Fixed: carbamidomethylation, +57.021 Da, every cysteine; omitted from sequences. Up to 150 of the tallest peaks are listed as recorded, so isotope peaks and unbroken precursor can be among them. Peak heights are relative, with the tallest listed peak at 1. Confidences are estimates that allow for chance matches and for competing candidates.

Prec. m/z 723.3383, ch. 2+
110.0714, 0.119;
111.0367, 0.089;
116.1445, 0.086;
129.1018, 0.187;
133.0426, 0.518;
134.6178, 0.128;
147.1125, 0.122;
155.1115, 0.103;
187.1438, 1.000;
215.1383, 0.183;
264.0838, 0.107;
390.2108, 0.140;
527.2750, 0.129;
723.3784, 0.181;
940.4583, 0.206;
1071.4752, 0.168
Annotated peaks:
147.1125 y1 +K
390.2108 y3 +WG
527.2750 y4 +H
940.4583 y8
215.1383 b2 +TL
129.1018 y1-H2O
187.1438 a2
110.0714 immonium H
133.0426 immonium C(cam)
Proposed sequence: TLCMDAVQHWGK
Match confidence: strong
Monoisotopic mass: 1444.6591 Da | Matched intensity: 75% | Bonds covered: 5 of 11 | Source protein: Maltase-glucoamylase (MGAM, O43451) | Residues: 567-578 | Taxon: Homo sapiens | Observed mass: 1444.662 Da | Residues whose order the peaks leave open: T1-L2, C3-M4, D5-Q8, W10-G11

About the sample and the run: Organism(s): Homo sapiens. Sample conditions: run type: fraction series; material: kidney cortex biopsy, pooled; fraction: gel slice 03. Digestion: trypsin. Recorded on Q Exactive HF.